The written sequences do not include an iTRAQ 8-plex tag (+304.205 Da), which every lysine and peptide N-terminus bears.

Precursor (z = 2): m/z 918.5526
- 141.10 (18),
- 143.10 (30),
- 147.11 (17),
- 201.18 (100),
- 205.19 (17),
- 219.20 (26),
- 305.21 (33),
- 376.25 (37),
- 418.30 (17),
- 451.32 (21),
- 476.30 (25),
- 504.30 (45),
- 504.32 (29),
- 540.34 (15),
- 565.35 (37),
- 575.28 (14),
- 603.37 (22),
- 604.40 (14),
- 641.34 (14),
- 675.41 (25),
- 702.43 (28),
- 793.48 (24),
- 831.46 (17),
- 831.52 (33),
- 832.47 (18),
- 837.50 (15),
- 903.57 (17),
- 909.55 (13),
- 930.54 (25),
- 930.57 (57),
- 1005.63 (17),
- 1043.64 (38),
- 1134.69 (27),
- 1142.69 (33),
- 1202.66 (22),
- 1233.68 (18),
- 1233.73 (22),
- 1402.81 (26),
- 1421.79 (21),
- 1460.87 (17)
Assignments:
ion	m/z
y1+ +K	451.32
y3+ +GG	565.35
y5+ +VE	793.48
y7+ +VL	1005.63
y8+ +E	1134.69
y9+ +V	1233.73
y11+ +QV	1460.87
b1+ +A	376.25
b2+ +Q	504.30
b3+ +V	603.37
b4+ +V	702.43
b5+ +E	831.46
b6+ +V	930.57
b7+ +L	1043.64
b8+ +V	1142.69
a2+	476.30
p-H2O++	909.55
tag ion	305.21
b5+ isotope	832.47
Sequence: AQVVEVLVEGGK
Confidence in the match: 0.99
Close rivals: -
Precursor error: -3.9 ppm; From protein: Large ribosomal subunit protein uL11 (rpl11, A0A097QTQ6); Protein positions: 2-13; Species: Thermococcus eurythermalis; Precursor neutral mass: 1835.091 Da

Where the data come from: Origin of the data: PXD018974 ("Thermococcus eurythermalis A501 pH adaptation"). The sample analysed here came from Thermococcus eurythermalis. Conditions of this sample: strain: A501; material: cells; medium: Thermococcales rich medium; time: mid-exponential phase; mixed conditions: pH 4, pH 7 (control), pH 9; genome: CP008887-CP008888. Peptides were produced with trypsin as the protease. For these measurements the instrument was TripleTOF 5600.